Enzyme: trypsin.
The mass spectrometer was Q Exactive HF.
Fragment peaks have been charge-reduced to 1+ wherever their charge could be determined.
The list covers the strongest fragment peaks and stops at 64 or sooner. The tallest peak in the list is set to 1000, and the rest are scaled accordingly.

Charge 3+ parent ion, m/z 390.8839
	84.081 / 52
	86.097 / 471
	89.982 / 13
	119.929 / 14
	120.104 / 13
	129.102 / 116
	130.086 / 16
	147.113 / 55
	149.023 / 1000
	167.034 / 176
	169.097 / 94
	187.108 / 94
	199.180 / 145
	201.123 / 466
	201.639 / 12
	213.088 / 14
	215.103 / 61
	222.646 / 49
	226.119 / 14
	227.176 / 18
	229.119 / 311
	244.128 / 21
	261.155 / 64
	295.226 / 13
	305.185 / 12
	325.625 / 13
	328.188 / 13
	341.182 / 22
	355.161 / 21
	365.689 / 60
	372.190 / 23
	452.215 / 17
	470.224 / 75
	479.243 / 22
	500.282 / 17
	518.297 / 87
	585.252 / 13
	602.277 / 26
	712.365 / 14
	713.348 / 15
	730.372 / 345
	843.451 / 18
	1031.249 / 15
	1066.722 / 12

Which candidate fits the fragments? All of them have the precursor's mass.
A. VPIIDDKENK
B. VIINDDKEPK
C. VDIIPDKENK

(C)
Match counts for b and y ions: 3 for A, 2 for B and 8 for C.

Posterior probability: 0.99
What each peak is: 84.081 = imm(K-17), 86.097 = imm(L/I), 129.102 = y1-18, 130.086 = y1-17, 147.113 = y1, 187.108 = a2, 215.103 = b2, 244.128 = y2-17, 261.155 = y2, 328.188 = b3, 341.182 = PDK internal, 365.689 = y6(2+), 372.190 = y3-18, 470.224 = PDKE internal, 500.282 = y4-18, 518.297 = y4, 712.365 = y6-18, 713.348 = y6-17, 730.372 = y6, 843.451 = y7